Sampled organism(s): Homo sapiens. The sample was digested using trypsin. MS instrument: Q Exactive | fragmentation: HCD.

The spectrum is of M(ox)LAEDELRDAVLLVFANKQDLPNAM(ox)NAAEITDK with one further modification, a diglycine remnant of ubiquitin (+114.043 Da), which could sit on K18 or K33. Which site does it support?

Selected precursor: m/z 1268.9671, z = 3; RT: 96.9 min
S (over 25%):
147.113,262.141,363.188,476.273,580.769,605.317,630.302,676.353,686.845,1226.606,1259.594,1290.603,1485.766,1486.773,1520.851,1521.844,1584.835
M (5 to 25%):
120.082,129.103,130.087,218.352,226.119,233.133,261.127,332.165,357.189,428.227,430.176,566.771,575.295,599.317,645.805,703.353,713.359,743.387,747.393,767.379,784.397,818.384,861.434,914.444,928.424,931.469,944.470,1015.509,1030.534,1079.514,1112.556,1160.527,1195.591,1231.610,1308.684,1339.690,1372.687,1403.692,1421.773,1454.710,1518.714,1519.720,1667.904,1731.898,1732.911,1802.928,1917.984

Localization to K18 is in line with y3 at 363.188, y4 at 476.273 and y12 at 1290.603; localization to K33 is not. The location is K18: M(ox)LAEDELRDAVLLVFANK(gg)QDLPNAM(ox)NAAEITDK.

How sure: 99%
Marked peaks: {"y1": 147.11, "y2": 262.14, "y3": 363.19, "y4": 476.27, "y5": 605.32, "y6": 676.35, "y7": 747.39, "y8": 861.43, "y10": 1079.51, "y12": 1290.60, "y12++": 645.81, "y13": 1403.69, "y14": 1518.71, "b2": 261.13, "b3": 332.17, "b10": 1160.53, "b10++": 580.77, "b11": 1259.59, "b11++": 630.30, "b12": 1372.69, "b12++": 686.85, "b13": 1485.77, "b13++": 743.39, "b14": 1584.84, "b15": 1731.90, "b16": 1802.93, "y1-H2O": 129.10, "y1-NH3": 130.09, "y9-CH4SO": 944.47, "y10-CH4SO": 1015.51, "y12-CH4SO": 1226.61, "y13-CH4SO": 1339.69, "y14-CH4SO": 1454.71, "b11-CH4SO": 1195.59, "b12-CH4SO": 1308.68, "b13-CH4SO": 1421.77, "b15-CH4SO": 1667.90, "a2": 233.13, "a11": 1231.61, "internal NK(gg)": 357.19, "internal ANK(gg)": 428.23, "internal PNAM(ox)": 430.18, "internal FANK(gg)": 575.30, "internal K(gg)QDL": 599.32, "imm F": 120.08, "b13 isotope": 1486.77, "y14 isotope": 1519.72, "b15 isotope": 1732.91}